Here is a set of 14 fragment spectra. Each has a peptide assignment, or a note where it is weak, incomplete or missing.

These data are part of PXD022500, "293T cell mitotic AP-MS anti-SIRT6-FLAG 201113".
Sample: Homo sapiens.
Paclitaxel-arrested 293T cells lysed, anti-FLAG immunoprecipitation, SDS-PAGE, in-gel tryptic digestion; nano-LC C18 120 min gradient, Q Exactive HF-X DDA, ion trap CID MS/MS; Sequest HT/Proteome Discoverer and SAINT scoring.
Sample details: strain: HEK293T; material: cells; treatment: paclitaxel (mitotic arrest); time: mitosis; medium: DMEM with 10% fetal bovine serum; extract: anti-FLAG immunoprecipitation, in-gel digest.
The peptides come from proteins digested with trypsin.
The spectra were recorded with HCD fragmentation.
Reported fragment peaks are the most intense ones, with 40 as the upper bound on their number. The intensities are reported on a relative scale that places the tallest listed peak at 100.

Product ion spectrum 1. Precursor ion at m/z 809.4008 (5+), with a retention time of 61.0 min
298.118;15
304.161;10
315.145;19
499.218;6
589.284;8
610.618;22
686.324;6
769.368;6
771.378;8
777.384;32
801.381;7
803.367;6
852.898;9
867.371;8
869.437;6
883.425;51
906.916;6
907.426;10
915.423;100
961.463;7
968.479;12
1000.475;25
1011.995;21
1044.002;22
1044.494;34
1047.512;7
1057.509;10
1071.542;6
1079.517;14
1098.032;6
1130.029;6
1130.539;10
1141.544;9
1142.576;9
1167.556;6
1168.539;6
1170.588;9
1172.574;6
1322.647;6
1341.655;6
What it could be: no peptide assigned

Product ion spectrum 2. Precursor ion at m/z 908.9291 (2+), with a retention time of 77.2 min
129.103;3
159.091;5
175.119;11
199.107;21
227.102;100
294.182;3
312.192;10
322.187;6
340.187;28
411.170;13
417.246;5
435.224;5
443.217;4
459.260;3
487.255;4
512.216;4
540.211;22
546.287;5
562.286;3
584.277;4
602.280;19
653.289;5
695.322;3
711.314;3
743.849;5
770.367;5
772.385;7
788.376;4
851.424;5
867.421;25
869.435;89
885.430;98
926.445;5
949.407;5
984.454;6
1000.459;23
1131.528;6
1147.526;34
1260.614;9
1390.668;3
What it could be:
* C(cam)GLPEIFDPP(ox)EELER, probability 55%
* C(cam)GLPEIFDP(ox)PEELER, probability 20%
Ion assignments for the leading candidate: 885.430 -> y7; 1147.526 -> y9; 340.187 -> internal LPE; 867.421 -> y7-H2O; 1000.459 -> y8; 602.280 -> internal PEIFD; 175.119 -> y1; 1260.614 -> y10; 417.246 -> y3; 546.287 -> y4; 770.367 -> y6-H2O; 743.849 -> y12^2; 788.376 -> y6; 487.255 -> internal PEIF; 443.217 -> y7^2; 695.322 -> y11^2; 711.314 -> internal PP(ox)EELE

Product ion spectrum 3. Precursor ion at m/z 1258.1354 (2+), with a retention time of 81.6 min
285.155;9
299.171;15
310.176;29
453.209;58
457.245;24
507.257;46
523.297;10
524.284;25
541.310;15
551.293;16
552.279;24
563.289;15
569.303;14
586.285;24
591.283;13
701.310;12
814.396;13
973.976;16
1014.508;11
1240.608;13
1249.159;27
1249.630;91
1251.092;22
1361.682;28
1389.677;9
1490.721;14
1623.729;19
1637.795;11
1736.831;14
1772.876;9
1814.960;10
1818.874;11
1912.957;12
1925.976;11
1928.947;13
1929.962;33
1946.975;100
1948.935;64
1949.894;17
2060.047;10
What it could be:
* QGLNGVPILSEEELSLLDEFYK and a sodium ion in place of a proton (+21.982 Da), position not fixed by the fragments, probability 40%
Ion assignments: 1946.975 -> y16; 1249.630 -> p-NH3^2; 453.209 -> b5-NH3; 1929.962 -> b18; 310.176 -> y2; 457.245 -> y3; 552.279 -> b6-NH3; 586.285 -> y4; 1623.729 -> y13; 551.293 -> b6-H2O; 973.976 -> y16^2; 541.310 -> a6; 299.171 -> b3; 1736.831 -> y14; 569.303 -> b6; 1928.947 -> y16-H2O; 814.396 -> y6; 1912.957 -> b18-NH3; 701.310 -> y5; 1014.508 -> y8; 1814.960 -> b17; 1389.677 -> y11-H2O; 285.155 -> internal GLN

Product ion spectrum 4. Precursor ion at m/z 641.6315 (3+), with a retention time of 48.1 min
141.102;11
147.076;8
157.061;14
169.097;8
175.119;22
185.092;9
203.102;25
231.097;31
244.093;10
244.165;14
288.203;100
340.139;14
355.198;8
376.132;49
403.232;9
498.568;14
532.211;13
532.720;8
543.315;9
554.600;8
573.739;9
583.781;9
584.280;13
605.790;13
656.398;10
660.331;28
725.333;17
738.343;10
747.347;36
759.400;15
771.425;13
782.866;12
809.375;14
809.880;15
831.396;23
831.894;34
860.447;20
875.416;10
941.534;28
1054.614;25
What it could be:
* SSSPAPADIAQTVQEDLR with a calcium ion in place of two protons (+37.947 Da); the site is not settled, probability 90%
Source protein: Ras GTPase-activating protein-binding protein 1 (G3BP1, Q13283)
Location: 230-247
Organism: Homo sapiens
Ion assignments: 288.203 -> y2; 747.347 -> y13^2; 831.894 -> y15^2 13C; 660.331 -> y5; 831.396 -> y15^2; 175.119 -> y1; 860.447 -> y7; 759.400 -> y6; 157.061 -> b2-H2O; 782.866 -> y14^2; 141.102 -> internal PA-CO; 738.343 -> y13-H2O^2; 244.093 -> b3-H2O; 403.232 -> y3; 185.092 -> internal SP; 554.600 -> y15^3; 169.097 -> internal PA; 147.076 -> a2

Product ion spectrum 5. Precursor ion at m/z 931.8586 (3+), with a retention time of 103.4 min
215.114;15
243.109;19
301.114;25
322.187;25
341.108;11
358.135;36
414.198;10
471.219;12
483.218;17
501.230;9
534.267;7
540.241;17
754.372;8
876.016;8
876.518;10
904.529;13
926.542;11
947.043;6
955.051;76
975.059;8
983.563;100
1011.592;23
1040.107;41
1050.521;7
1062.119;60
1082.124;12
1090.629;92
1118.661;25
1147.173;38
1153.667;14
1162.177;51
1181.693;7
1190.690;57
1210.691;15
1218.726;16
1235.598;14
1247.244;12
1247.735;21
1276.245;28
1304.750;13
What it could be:
* (cam)-NADLSITLGTSLQIRPSGNLPLATKR, probability 35%
Ion assignments: 955.051 -> y18^2; 1062.119 -> y20^2; 1162.177 -> y22^2; 358.135 -> b3; 1118.661 -> y21^2; 1011.592 -> y19^2; 243.109 -> b2; 540.241 -> b5-H2O; 1218.726 -> y23^2; 215.114 -> a2; 1153.667 -> y11; 471.219 -> b4; 341.108 -> b3-NH3; 926.542 -> y17^2; 876.518 -> y16^2 13C; 754.372 -> b7-H2O; 876.016 -> y16^2

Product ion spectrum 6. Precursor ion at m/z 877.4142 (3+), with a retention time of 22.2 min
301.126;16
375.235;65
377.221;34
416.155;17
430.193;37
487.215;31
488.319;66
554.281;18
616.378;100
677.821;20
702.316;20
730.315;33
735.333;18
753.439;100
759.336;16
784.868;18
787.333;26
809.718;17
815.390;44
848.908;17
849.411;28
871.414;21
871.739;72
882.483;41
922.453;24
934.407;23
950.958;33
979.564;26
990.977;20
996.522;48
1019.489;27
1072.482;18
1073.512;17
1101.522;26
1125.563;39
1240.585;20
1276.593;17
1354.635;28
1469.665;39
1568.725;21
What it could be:
* (cam)-ADKDYHFKVDNDENEHQLSLR, probability 55%
* ADK(cam)DYHFKVDNDENEHQLSLR, probability 5%
Ion assignments for the leading candidate: 616.378 -> y5; 753.439 -> y6; 871.739 -> p-NH3^3; 488.319 -> y4; 375.235 -> y3; 996.522 -> y8; 882.483 -> y7; 1469.665 -> y12; 1125.563 -> y9; 377.221 -> y6^2; 487.215 -> b4; 1354.635 -> y11; 849.411 -> y14^2 13C; 787.333 -> b6; 922.453 -> y15^2; 934.407 -> b7; 1568.725 -> y13; 871.414 -> p-H2O^3; 677.821 -> y11^2; 1240.585 -> y10; 990.977 -> y16^2; 735.333 -> y12^2; 554.281 -> y9-H2O^2; 784.868 -> y13^2; 848.908 -> y14^2; 1276.593 -> b10; 416.155 -> internal DYH

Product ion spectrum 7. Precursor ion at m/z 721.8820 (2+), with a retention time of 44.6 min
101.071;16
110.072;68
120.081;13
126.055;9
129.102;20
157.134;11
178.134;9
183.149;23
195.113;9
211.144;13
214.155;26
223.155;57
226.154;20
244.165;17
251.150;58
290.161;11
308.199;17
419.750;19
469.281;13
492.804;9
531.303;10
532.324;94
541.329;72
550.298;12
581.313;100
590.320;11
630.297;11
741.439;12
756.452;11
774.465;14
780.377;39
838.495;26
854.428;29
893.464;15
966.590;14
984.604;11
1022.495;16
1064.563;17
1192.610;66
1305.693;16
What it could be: unidentified

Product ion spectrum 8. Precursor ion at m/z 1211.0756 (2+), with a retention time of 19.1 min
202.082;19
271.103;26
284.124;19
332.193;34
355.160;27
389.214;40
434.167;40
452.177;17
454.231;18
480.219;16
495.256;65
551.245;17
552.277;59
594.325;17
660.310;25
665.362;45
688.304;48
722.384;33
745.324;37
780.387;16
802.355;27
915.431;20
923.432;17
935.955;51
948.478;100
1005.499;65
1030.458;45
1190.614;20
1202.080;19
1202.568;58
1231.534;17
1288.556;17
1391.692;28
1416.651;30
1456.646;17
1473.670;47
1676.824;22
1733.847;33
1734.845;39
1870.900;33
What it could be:
* NSSYVHGGLDSNGK(cam)PADAVYGQK, probability 75%
Ion assignments: 948.478 -> y9; 495.256 -> y4; 1202.568 -> p-NH3^2; 935.955 -> y18^2; 688.304 -> b6; 1473.670 -> b14; 1030.458 -> b10; 665.362 -> y6; 434.167 -> b4-H2O; 1734.845 -> y17 13C; 745.324 -> b7; 332.193 -> y3; 1733.847 -> y17; 1870.900 -> y18; 1391.692 -> y13; 355.160 -> internal PADA; 271.103 -> b3-H2O; 660.310 -> a6; 1676.824 -> y16; 1190.614 -> y11; 915.431 -> b9; 202.082 -> b2; 284.124 -> internal PAD; 454.231 -> internal PADAV; 551.245 -> b5; 452.177 -> b4; 1288.556 -> b13; 594.325 -> y5; 1456.646 -> b14-NH3; 1231.534 -> b12; 780.387 -> y7

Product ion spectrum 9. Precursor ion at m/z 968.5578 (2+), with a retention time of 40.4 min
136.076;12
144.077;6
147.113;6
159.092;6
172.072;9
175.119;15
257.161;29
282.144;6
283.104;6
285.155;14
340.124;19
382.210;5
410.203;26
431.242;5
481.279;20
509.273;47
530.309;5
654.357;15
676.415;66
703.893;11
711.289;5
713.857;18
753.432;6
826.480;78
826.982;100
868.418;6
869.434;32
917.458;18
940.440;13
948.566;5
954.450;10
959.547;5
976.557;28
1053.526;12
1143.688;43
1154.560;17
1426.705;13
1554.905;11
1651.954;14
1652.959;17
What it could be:
* (cam)-NLPPSGAVPVTGIPPHVVK, probability 40%
Ion assignments: 826.982 -> y17^2 13C; 826.480 -> y17^2; 676.415 -> y6; 509.273 -> internal PPSGAV; 1143.688 -> y11; 257.161 -> a2; 410.203 -> internal PPSGA; 1652.959 -> y17 13C; 285.155 -> b2; 1651.954 -> y17; 1554.905 -> y16; 172.072 -> b1; 147.113 -> y1; 282.144 -> internal PPS; 144.077 -> a1; 431.242 -> internal PPHV; 382.210 -> b3; 530.309 -> internal PPHVV; 959.547 -> p-H2O^2

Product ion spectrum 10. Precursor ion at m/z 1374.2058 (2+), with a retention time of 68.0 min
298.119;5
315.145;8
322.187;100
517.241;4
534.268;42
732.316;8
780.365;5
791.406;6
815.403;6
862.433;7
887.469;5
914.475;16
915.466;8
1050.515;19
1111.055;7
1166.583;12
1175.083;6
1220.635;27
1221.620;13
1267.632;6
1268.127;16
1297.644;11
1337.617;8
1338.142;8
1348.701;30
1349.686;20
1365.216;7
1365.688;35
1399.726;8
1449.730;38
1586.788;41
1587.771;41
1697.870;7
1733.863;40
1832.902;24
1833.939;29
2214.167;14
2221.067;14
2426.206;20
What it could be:
* LVWQSS(fo)SVVFHTGAGISTASGIPDFR, probability 30%
* LVWQSSS(fo)VVFHTGAGISTASGIPDFR, probability 30%
* LVWQS(fo)SSVVFHTGAGISTASGIPDFR, probability 30%
Source protein: NAD-dependent protein deacylase sirtuin-6 (SIRT6, Q8N6T7)
Location: 40-65
Organism: Homo sapiens
Ion assignments for the leading candidate: 322.187 -> y2; 534.268 -> y4; 1586.788 -> y16; 1733.863 -> y17; 1449.730 -> y15; 1365.688 -> p-NH3^2; 1348.701 -> y14; 1220.635 -> y12; 1832.902 -> y18; 2426.206 -> b24; 1050.515 -> y10; 1268.127 -> y24^2; 2221.067 -> y22; 1166.583 -> y23-NH3^2; 1399.726 -> b12; 315.145 -> internal WQ; 915.466 -> b8; 1697.870 -> b16; 862.433 -> y8; 1111.055 -> y22^2; 791.406 -> y7; 1175.083 -> y23^2; 887.469 -> a8; 517.241 -> y4-NH3

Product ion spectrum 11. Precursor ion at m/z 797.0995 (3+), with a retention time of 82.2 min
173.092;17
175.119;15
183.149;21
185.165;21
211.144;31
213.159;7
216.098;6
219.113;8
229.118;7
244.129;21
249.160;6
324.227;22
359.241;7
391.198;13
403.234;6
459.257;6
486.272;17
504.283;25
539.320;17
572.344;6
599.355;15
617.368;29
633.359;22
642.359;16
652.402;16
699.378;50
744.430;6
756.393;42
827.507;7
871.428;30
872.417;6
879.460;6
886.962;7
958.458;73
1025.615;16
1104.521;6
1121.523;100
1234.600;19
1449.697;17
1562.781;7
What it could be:
* TAAFLLPILSQIYSDGPGE(cam)ALR, probability 35%
* TAAFLLPILSQIYSD(cam)GPGEALR, probability 35%
Ion assignments for the leading candidate: 1121.523 -> y10; 958.458 -> y9; 699.378 -> y6; 756.393 -> y7; 211.144 -> internal LP; 871.428 -> y8; 617.368 -> b6; 504.283 -> b5; 324.227 -> internal LLP; 244.129 -> b3; 183.149 -> internal LP-CO; 1234.600 -> y11; 173.092 -> b2; 486.272 -> b5-H2O; 1449.697 -> y13; 539.320 -> internal PILSQ; 652.402 -> internal PILSQI; 175.119 -> y1; 599.355 -> b6-H2O; 391.198 -> b4; 219.113 -> internal AF; 827.507 -> b8; 359.241 -> y3; 1562.781 -> y14; 886.962 -> y16^2; 216.098 -> internal SQ; 403.234 -> internal AAFL

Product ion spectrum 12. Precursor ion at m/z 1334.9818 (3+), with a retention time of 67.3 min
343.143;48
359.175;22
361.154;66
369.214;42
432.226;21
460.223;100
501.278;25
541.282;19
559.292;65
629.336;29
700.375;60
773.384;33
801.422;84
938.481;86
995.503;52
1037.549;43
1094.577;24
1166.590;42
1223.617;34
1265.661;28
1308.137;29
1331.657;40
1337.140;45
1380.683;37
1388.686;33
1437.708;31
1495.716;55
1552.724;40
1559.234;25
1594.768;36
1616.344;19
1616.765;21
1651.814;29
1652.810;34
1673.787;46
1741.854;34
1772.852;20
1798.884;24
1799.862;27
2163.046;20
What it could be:
* VTC(cam)VVVDISK(cam)DDPEVQFSWFVDDVEVHTAQTQPR, probability 35%
* VTC(cam)VVVDISKD(cam)DPEVQFSWFVDDVEVHTAQTQPR, probability 15%
* VTC(cam)VVVDISKDD(cam)PEVQFSWFVDDVEVHTAQTQPR, probability 15%
Ion assignments for the leading candidate: 460.223 -> b4; 938.481 -> y8; 801.422 -> y7; 361.154 -> b3; 559.292 -> b5; 700.375 -> y6; 1495.716 -> y13; 343.143 -> b3-H2O; 1037.549 -> y9; 1166.590 -> y10; 1380.683 -> y12; 1741.854 -> y15; 1388.686 -> b12; 773.384 -> b7; 629.336 -> y5; 1308.137 -> y22^2; 1265.661 -> y11; 501.278 -> y4; 1559.234 -> y26^2; 359.175 -> internal C(cam)VV; 432.226 -> a4; 541.282 -> b5-H2O

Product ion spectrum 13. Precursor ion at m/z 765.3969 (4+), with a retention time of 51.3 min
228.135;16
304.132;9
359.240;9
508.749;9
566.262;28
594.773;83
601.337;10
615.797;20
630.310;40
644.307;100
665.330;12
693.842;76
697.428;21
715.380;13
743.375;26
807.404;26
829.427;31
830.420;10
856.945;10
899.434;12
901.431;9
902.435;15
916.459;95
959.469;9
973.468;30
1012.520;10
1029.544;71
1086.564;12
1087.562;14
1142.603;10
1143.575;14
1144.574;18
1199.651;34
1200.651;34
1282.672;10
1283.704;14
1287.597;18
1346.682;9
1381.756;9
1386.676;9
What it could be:
* HVDAH(cam)ATLNDGVVVQVM(ox)GLLSNNNQALR, probability 25%
* H(cam)VDAHATLNDGVVVQVM(ox)GLLSNNNQALR, probability 25%
* HVD(cam)AHATLNDGVVVQVM(ox)GLLSNNNQALR, probability 10%
* (cam)-HVDAHATLNDGVVVQVM(ox)GLLSNNNQALR, probability 5%
Ion assignments for the leading candidate: 644.307 -> b12^2; 916.459 -> y8; 594.773 -> b11^2; 693.842 -> b13^2; 1029.544 -> y9; 1200.651 -> y11 13C; 1199.651 -> y11; 829.427 -> y7; 566.262 -> b10^2; 743.375 -> b14^2; 807.404 -> b15^2; 1287.597 -> b12; 228.135 -> internal LN; 715.380 -> y6; 665.330 -> y12-NH3^2; 899.434 -> y8-NH3; 856.945 -> b16^2; 601.337 -> y5; 1012.520 -> y9-NH3; 304.132 -> internal VM(ox)G; 1386.676 -> b13; 508.749 -> b9^2; 359.240 -> y3; 1346.682 -> y12; 1381.756 -> y13-CH4SO

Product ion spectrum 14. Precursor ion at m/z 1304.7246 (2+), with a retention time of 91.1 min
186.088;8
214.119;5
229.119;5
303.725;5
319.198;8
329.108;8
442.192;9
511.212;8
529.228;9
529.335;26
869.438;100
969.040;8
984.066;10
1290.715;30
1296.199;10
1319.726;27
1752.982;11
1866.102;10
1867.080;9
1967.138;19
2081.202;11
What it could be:
* (fo)-NADLSITLGTSLQIRPSGNLPLATK, probability 35%
Ion assignments: 529.335 -> y5; 1967.138 -> y19; 1752.982 -> y17; 1296.199 -> p-NH3^2; 984.066 -> y19^2; 1866.102 -> y18; 529.228 -> b5; 442.192 -> b4; 186.088 -> a2; 319.198 -> y3; 329.108 -> b3; 511.212 -> b5-H2O; 229.119 -> internal DL